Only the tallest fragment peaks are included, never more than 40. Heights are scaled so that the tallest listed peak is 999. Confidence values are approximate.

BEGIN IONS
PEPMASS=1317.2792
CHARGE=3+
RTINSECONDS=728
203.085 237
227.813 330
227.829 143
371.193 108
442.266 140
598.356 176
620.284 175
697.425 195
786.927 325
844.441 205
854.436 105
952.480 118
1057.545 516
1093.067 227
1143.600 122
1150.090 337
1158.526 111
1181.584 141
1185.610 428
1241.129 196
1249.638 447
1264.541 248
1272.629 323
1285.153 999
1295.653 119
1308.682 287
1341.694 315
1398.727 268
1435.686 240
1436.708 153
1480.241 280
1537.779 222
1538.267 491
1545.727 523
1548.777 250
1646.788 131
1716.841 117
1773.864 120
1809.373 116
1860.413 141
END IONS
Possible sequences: {"QAIGQIENPETPADVAPAADDAETPAITDAELDAMNER": "low"}
Precursor neutral mass: 3948.816 Da
Annotation: 620.284 -> y5 | 854.436 -> b8 | 1158.526 -> y22^2+ | 1181.584 -> b11 | 1264.541 -> y11 | 1545.727 -> y14 | 1646.788 -> y15

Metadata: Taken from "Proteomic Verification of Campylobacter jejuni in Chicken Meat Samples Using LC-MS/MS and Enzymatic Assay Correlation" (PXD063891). The sample: material: bacterial colonies isolated from retail chicken meat; medium: selective agar, microaerobic, 37 °C; extract: whole-cell lysate, in-gel trypsin digest. Enzymatic digestion was performed using trypsin. The instrument used was Orbitrap Exploris 240.